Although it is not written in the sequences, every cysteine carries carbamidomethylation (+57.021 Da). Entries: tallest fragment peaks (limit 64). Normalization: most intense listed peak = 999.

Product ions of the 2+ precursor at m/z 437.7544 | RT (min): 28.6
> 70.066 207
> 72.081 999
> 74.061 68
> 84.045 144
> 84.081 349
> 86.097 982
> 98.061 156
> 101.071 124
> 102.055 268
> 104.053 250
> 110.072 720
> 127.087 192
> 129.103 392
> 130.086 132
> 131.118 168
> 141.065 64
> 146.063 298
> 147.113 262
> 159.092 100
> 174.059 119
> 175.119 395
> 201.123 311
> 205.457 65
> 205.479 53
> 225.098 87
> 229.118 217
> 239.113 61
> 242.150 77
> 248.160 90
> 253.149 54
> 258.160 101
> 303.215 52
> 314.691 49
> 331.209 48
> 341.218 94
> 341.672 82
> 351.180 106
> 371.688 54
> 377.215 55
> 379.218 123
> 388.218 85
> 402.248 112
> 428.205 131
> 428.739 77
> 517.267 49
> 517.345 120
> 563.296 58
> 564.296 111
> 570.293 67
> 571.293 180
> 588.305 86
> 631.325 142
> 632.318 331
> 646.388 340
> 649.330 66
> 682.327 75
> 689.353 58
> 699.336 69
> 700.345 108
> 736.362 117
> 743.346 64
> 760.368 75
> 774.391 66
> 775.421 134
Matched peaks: y1 = 175.119 | y2 = 303.215 | y4 = 517.345 | y5 = 646.388 | y6^2 = 388.218 | b2 = 229.118 | y5-H2O^2 = 314.691 | a2 = 201.123 | V immonium = 72.081 | T immonium = 74.061 | E-H2O immonium = 84.045 | K-NH3 immonium = 84.081 | L/I immonium = 86.097 | E immonium = 102.055
ID: VEETLKR (0.90)
PTMs: none | Share of listed intensity explained: 40% | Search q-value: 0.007 | Precursor neutral mass: 873.494 Da

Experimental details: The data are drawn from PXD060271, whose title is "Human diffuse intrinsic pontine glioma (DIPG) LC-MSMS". The sample was prepared from Homo sapiens. Sample conditions: material: cells; extract: anti-Flag immunoprecipitation. Digest: trypsin. Spectra from Q Exactive HF, fragmentation method HCD.